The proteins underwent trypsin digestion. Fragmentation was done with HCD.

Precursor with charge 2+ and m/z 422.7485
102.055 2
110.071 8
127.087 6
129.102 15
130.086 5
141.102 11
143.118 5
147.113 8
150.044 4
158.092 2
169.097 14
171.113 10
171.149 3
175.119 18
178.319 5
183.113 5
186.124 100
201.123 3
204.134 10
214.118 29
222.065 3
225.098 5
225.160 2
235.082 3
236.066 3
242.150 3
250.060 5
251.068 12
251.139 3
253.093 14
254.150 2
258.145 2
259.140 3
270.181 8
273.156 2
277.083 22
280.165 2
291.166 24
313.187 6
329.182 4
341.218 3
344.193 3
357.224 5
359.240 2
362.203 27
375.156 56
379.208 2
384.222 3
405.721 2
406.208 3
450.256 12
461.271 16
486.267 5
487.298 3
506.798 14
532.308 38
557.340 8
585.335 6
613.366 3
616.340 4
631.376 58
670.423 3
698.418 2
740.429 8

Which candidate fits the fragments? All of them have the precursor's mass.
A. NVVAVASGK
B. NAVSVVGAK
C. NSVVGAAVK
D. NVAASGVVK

Choice A, NVVAVASGK.

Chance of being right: 99%
Annotated peaks:
m/z 147.11: y1
m/z 204.13: y2
m/z 291.17: y3
m/z 362.20: y4
m/z 461.27: y5
m/z 532.31: y6
m/z 631.38: y7
m/z 214.12: b2
m/z 313.19: b3
m/z 384.22: b4
m/z 129.10: y1-H2O
m/z 130.09: y1-NH3
m/z 273.16: y3-H2O
m/z 344.19: y4-H2O
m/z 258.15: y6-NH3^2
m/z 613.37: y7-H2O
m/z 186.12: a2
m/z 143.12: internal VA-CO
m/z 171.11: internal VA
m/z 242.15: internal AVA
m/z 270.18: internal VVA
m/z 329.18: internal AVAS
m/z 341.22: internal VAVA